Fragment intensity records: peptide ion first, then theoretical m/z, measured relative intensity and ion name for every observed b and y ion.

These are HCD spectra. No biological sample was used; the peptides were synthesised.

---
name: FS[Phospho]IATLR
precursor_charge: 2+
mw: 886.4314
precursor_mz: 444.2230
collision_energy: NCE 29
Mz: [175.119, 288.203, 315.074, 389.251, 460.288, 573.372, 740.370]
ab: [14, 6, 8, 25, 100, 40, 8]
ann: ["y1", "y2", "b2", "y3", "y4", "y5", "y6"]

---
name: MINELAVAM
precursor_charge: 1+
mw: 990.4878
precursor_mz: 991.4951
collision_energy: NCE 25
Mz: [221.095, 245.132, 359.175, 391.201, 488.217, 504.285, 601.301, 633.328, 672.339, 747.371, 771.407, 842.444]
ab: [2, 3, 10, 2, 55, 4, 38, 2, 100, 3, 65, 30]
ann: ["y2", "b2", "b3", "y4", "b4", "y5", "b5", "y6", "b6", "y7", "b7", "b8"]

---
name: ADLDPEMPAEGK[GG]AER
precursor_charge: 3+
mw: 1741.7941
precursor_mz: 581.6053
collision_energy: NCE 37
Mz: [175.119, 187.071, 300.155, 304.162, 309.172, 375.199, 415.182, 486.249, 551.769, 617.337, 641.278, 664.817, 674.358, 772.318, 803.401, 874.438, 971.490, 1102.531, 1231.574, 1328.626]
ab: [9, 16, 4, 3, 2, 8, 5, 23, 6, 4, 2, 3, 24, 2, 17, 20, 100, 17, 6, 2]
ann: ["y1", "b2", "b3", "y2", "y4^2", "y3", "b4", "y8^2", "y9^2", "y4", "b6", "y11^2", "y5", "b7", "y6", "y7", "y8", "y9", "y10", "y11"]

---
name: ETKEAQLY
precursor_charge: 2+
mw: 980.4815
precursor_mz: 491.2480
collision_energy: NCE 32
Mz: [182.081, 231.098, 295.165, 359.193, 488.235, 559.272, 687.331, 751.398, 800.415, 852.446]
ab: [100, 2, 25, 3, 6, 8, 22, 6, 7, 1]
ann: ["y1", "b2", "y2", "b3", "b4", "b5", "b6", "y6", "b7", "y7"]

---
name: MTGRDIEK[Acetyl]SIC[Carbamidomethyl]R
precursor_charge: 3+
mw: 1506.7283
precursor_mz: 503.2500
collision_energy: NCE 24
Mz: [175.119, 233.095, 268.136, 335.150, 353.189, 402.189, 417.711, 448.234, 487.242, 530.758, 535.266, 638.327, 674.329, 688.851, 705.371, 803.372, 834.414, 973.477]
ab: [2, 6, 2, 6, 6, 3, 1, 6, 8, 3, 28, 55, 4, 100, 11, 8, 2, 1]
ann: ["y1", "b2", "y4^2", "y2", "y5^2", "b7^2", "y6^2", "y3", "b8^2", "b9^2", "y4", "y10^2", "b6", "y11^2", "y5", "b7", "y6", "b8"]

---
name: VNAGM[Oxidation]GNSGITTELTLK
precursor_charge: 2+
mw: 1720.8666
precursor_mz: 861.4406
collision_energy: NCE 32
Mz: [147.113, 214.119, 260.197, 285.156, 342.177, 361.245, 474.329, 489.213, 546.234, 603.371, 660.277, 690.856, 704.419, 719.366, 747.309, 754.885, 805.467, 811.906, 917.415, 918.551, 975.572, 1062.604, 1176.647, 1233.668, 1380.704, 1437.725, 1508.762]
ab: [26, 69, 28, 22, 14, 49, 36, 14, 2, 23, 5, 10, 34, 9, 5, 17, 100, 13, 5, 25, 78, 68, 28, 83, 11, 19, 7]
ann: ["y1", "b2", "y2", "b3", "b4", "y3", "y4", "b5", "b6", "y5", "b7", "y13^2", "y6", "y14^2", "b8", "y15^2", "y7", "y16^2", "b10", "y8", "y9", "y10", "y11", "y12", "y13", "y14", "y15"]

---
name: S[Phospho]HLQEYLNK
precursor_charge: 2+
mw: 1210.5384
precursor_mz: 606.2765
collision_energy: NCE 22
Mz: [147.113, 261.156, 305.065, 374.240, 418.149, 522.777, 537.303, 546.207, 666.346, 675.250, 794.404, 838.313, 907.488, 951.397, 1065.440]
ab: [37, 71, 72, 29, 54, 25, 45, 33, 48, 36, 100, 32, 80, 48, 28]
ann: ["y1", "y2", "b2", "y3", "b3", "y8^2", "y4", "b4", "y5", "b5", "y6", "b6", "y7", "b7", "b8"]

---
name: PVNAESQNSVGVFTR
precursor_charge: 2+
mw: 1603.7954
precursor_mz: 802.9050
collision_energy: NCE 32
Mz: [175.119, 197.128, 311.171, 382.208, 423.235, 511.251, 579.325, 678.393, 765.425, 879.468, 1007.527, 1094.559, 1223.601, 1294.639, 1408.682]
ab: [75, 62, 62, 12, 25, 25, 38, 25, 25, 38, 25, 100, 50, 38, 62]
ann: ["y1", "b2", "b3", "b4", "y3", "b5", "y5", "y6", "y7", "y8", "y9", "y10", "y11", "y12", "y13"]

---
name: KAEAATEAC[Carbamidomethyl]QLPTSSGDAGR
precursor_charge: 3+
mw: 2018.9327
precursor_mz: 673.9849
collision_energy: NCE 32
Mz: [175.119, 303.178, 329.182, 351.177, 386.695, 400.219, 424.199, 466.711, 471.256, 475.226, 480.741, 530.740, 562.258, 572.304, 587.282, 649.290, 701.346, 750.338, 772.384, 847.390, 932.414, 960.474, 1060.473, 1173.557]
ab: [2, 13, 2, 2, 7, 2, 21, 4, 5, 7, 1, 2, 8, 4, 2, 18, 14, 12, 20, 100, 7, 7, 17, 7]
ann: ["y1", "y3", "b3", "b7^2", "b8^2", "b4", "y9^2", "b9^2", "b5", "y5", "y10^2", "b10^2", "y6", "b6", "b11^2", "y7", "b7", "y8", "b8", "y9", "b9", "y10", "b10", "b11"]

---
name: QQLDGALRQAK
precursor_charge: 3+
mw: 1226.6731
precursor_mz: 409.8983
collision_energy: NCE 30
Mz: [147.113, 218.150, 257.124, 308.200, 343.719, 346.208, 372.230, 429.743, 486.285, 502.310, 541.291, 615.394, 686.431, 743.452, 858.479]
ab: [21, 7, 3, 7, 6, 3, 100, 98, 67, 7, 21, 17, 6, 20, 19]
ann: ["y1", "y2", "b2", "y5^2", "y6^2", "y3", "y7^2", "y8^2", "y9^2", "y4", "b10^2", "y5", "y6", "y7", "y8"]

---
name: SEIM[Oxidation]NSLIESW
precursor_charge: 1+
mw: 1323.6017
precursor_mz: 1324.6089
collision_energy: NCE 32
Mz: [217.082, 330.166, 477.201, 591.244, 678.276, 791.360]
ab: [25, 59, 90, 45, 100, 59]
ann: ["b2", "b3", "b4", "b5", "b6", "b7"]

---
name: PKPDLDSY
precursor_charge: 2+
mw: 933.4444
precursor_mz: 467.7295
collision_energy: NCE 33
Mz: [182.081, 219.621, 226.155, 269.113, 333.676, 377.193, 384.140, 438.235, 551.319, 666.346, 709.304, 753.378, 837.399]
ab: [100, 1, 40, 47, 9, 4, 2, 8, 6, 12, 9, 12, 6]
ann: ["y1", "b4^2", "b2", "y2", "b6^2", "b7^2", "y3", "b4", "b5", "b6", "y6", "b7", "y7"]